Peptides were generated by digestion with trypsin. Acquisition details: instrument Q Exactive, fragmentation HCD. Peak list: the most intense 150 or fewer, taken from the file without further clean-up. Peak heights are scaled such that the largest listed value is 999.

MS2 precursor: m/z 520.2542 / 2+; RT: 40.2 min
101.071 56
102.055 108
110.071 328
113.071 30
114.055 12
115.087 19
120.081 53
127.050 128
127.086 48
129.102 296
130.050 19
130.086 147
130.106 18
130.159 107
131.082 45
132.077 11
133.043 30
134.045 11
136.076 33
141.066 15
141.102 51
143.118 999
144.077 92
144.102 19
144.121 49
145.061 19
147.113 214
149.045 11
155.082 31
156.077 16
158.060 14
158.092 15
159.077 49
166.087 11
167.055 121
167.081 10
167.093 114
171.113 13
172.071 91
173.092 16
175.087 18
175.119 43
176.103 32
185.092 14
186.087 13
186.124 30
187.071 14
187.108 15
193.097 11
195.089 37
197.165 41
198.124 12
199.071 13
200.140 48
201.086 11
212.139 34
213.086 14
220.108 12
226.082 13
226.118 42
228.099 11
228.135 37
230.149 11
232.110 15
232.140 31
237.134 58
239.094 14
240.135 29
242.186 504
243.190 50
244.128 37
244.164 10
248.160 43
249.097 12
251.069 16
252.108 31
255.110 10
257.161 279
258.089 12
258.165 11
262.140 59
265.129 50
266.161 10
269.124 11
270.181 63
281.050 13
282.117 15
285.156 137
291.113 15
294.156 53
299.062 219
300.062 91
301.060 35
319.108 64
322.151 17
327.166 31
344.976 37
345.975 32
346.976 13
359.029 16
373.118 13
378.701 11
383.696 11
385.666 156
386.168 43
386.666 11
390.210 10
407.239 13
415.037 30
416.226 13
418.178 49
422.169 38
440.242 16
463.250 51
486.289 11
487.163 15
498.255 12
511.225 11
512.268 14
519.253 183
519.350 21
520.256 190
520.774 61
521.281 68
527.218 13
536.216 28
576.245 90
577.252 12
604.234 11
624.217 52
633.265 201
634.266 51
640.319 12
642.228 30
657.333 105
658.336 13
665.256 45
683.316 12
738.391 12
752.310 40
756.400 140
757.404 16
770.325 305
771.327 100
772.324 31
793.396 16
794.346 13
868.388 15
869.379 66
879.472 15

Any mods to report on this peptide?
Yes. Present: carbamidomethylation on the N-terminus and carbamidomethylation on C7.

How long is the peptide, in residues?
It has 9 residues.

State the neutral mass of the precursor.
The expression (m/z − 1.00728) × 2 evaluates to 1038.494 Da.

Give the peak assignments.
y1 +K = 147.113, y2 +D = 262.140, y3 +C[+57.0215] = 422.169, y5 +GP = 576.245, y6 +G = 633.265, y7 +H = 770.325, y7++ = 385.666, b1 +[+57.0215]-L = 171.113, b2 +V = 270.181, b3 +H = 407.239, y1-H2O = 129.102, y1-NH3 = 130.086, y2-H2O = 244.128, y7-H2O = 752.310, a1 = 143.118, a2 = 242.186, prec++ = 520.256, GP-CO internal = 127.086, GP internal = 155.082, HG-CO internal = 167.093, HG internal = 195.089, VH internal = 237.134, HGG internal = 252.108, PC[+57.0215] internal = 258.089, VHG internal = 294.156, PC[+57.0215]D internal = 373.118, immonium H = 110.071, immonium C(cam) = 133.043, y1-H2O iso1 = 130.106, a1 iso1 = 144.121, a2 iso1 = 243.190, y7++ iso1 = 386.168, y7++ iso2 = 386.666, y5 iso1 = 577.252, y6 iso1 = 634.266, y7 iso1 = 771.327, y7 iso2 = 772.324

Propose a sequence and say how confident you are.
[+57.0215]-LVHGGPC[+57.0215]DK
Posterior probability: 90%

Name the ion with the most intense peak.
m/z 143.118 corresponds to a1, i.e. the first residue (L), charge 1+, minus CO.

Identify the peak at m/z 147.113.
Peak at m/z 147.113, assigned y1: the last residue (K), charge 1+.